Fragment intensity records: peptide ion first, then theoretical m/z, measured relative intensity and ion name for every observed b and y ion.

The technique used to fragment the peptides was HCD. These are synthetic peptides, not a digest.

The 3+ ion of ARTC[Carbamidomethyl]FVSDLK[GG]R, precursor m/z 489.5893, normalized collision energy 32
[732.400, 100] y5
[636.292, 68] b5
[489.224, 43] b4
[530.341, 27] y3
[645.368, 23] y4
[417.257, 11] y2
[735.361, 11] b6
[831.468, 10] y6
[175.119, 9] y1
[937.420, 6] b8
[318.650, 3] b5++
[228.146, 2] b2
[245.116, 2] b4++
[329.193, 2] b3
[366.704, 2] y5++
[411.700, 2] b7++
[265.674, 1] y3++
[822.393, 1] b7

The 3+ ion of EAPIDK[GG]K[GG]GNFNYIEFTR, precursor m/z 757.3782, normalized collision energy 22
[1035.524, 100] y15++
[930.455, 62] y13++
[665.362, 57] y5
[552.278, 43] y4
[828.425, 43] y6
[942.468, 33] y7
[751.873, 29] y11++
[872.942, 29] y12++
[201.087, 19] b2
[423.235, 14] y3
[986.997, 14] y14++
[1089.536, 14] y8
[803.386, 10] b12++
[1260.601, 10] y10
[545.272, 5] y8++
[630.804, 5] y10++
[664.833, 5] b10++
[721.855, 5] b11++

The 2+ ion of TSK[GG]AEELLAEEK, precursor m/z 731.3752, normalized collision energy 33
[1031.526, 100] y9
[960.488, 57] y8
[476.235, 50] y4
[637.335, 38] y10++
[589.319, 29] y5
[276.155, 28] y2
[431.225, 28] b3
[831.446, 28] y7
[702.403, 25] y6
[405.198, 21] y3
[147.113, 15] y1
[680.851, 14] y11++
[502.262, 10] b4
[1273.663, 9] y10
[189.087, 8] b2
[873.431, 6] b7
[631.305, 5] b5
[760.347, 4] b6
[986.515, 4] b8
[1057.552, 3] b9
[1360.695, 2] y11
[1186.595, 1] b10

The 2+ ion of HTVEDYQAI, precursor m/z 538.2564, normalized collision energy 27
[582.252, 100] b5
[873.374, 69] b7
[745.315, 63] b6
[203.139, 51] y2
[132.102, 37] y1
[944.411, 37] b8
[373.161, 26] b6++
[437.190, 16] b7++
[467.225, 11] b4
[239.114, 8] b2
[472.709, 7] b8++
[338.182, 5] b3
[291.630, 2] b5++
[331.198, 2] y3

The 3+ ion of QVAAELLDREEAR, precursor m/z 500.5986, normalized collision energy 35
[636.831, 100] y11++
[601.312, 39] y10++
[565.794, 31] y9++
[501.272, 30] y8++
[246.156, 24] y2
[330.675, 22] y5++
[444.730, 10] y7++
[175.119, 9] y1
[686.365, 9] y12++
[388.188, 4] y6++
[504.241, 4] y4
[228.134, 3] b2
[375.199, 3] y3
[627.820, 2] b11++
[660.342, 1] y5

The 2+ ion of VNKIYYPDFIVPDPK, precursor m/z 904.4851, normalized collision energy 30
[244.166, 100] y2
[456.245, 86] y4
[1027.546, 73] y9
[1353.672, 47] y11
[455.298, 38] b4
[1466.757, 37] y12
[1190.609, 34] y10
[342.214, 33] b3
[781.424, 33] b6
[555.314, 19] y5
[618.361, 15] b5
[815.466, 12] y7
[1352.725, 7] b11
[1253.656, 6] b10
[214.119, 5] b2
[668.398, 5] y6
[854.951, 5] y14++
[1140.572, 5] b9
[147.113, 4] y1
[359.193, 4] y3
[930.493, 4] y8
[497.256, 3] b8++

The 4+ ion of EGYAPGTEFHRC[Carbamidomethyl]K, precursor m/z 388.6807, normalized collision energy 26
[517.745, 100] y8++
[377.850, 64] y9+++
[566.272, 34] y9++
[489.235, 28] y7++
[374.190, 19] y5++
[350.135, 15] b3
[147.113, 14] y1
[438.711, 11] y6++
[421.172, 9] b4
[600.303, 9] y4
[463.245, 8] y3
[747.372, 7] y5
[300.655, 5] y4++
[187.071, 4] b2
[601.790, 3] y10++
[307.143, 2] y2
[876.414, 2] y6

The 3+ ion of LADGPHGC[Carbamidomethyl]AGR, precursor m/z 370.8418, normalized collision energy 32
[520.230, 100] y5
[329.148, 59] y6++
[406.185, 52] y8++
[657.289, 42] y6
[499.217, 22] y10++
[377.674, 20] y7++
[463.698, 18] y9++
[463.208, 12] y4
[175.119, 9] y1
[185.128, 9] b2
[303.178, 6] y3
[811.363, 6] y8
[754.341, 5] y7
[232.140, 4] y2

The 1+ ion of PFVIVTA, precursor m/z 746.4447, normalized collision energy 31
[344.197, 100] b3
[245.128, 65] b2
[457.281, 42] b4
[556.349, 10] b5
[191.103, 4] y2
[657.397, 3] b6
[290.171, 2] y3